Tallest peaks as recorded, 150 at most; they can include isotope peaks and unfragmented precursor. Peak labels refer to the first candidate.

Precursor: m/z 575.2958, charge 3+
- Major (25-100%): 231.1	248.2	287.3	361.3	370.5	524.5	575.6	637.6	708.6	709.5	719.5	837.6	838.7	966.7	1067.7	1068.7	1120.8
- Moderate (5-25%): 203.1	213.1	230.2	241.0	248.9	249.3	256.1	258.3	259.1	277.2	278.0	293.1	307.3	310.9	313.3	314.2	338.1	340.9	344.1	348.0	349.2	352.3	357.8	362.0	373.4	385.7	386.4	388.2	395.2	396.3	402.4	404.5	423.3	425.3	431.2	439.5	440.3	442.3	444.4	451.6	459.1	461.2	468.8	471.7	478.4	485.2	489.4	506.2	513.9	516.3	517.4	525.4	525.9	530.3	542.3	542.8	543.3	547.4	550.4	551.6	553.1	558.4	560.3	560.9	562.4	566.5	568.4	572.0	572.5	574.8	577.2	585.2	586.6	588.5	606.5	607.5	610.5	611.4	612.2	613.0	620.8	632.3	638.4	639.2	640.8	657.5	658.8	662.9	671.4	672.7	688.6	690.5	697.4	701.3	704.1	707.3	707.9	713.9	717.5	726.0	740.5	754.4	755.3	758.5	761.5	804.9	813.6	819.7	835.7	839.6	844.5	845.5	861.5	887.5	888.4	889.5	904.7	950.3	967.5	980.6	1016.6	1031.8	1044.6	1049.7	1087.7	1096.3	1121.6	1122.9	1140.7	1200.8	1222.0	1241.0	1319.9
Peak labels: [(248.2, "y2"), (313.3, "b4"), (352.3, "b5-H2O"), (361.3, "y3"), (444.4, "b10++"), (524.5, "y4"), (525.4, "y4 isotope"), (568.4, "b7-H2O"), (637.6, "y5"), (638.4, "y5 isotope"), (657.5, "b8"), (708.6, "y6"), (709.5, "y6 isotope"), (740.5, "b9-H2O"), (758.5, "b9"), (819.7, "y7-H2O"), (837.6, "y7"), (838.7, "y7 isotope"), (887.5, "b10"), (966.7, "y8"), (967.5, "y8 isotope"), (1016.6, "b11"), (1067.7, "y9"), (1068.7, "y9 isotope"), (1087.7, "b12"), (1200.8, "b13")]
Possible peptides:
1. VVGGGDTATEEALYLTK	confident
Chemical formula: C75H122N18O28
Precursor mass error: -1.2 ppm
Explained intensity: 37%
Cleavage: one end was not made by the enzyme
Stretches of unproven order: V1-G4, G5-A8, T16-K17

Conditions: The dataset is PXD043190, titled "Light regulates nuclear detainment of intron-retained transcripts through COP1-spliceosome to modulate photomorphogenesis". In terms of species, the sample is from Arabidopsis thaliana. Recorded for this sample: genotype: DCS4 overexpression (Flag tag); treatment: immunoprecipitation bait DCS4 (Flag tag). For digestion, trypsin was used. Instrument used: Orbitrap Fusion. Fragmentation used: HCD. MS2 resolution: low (0.5 m/z tolerance).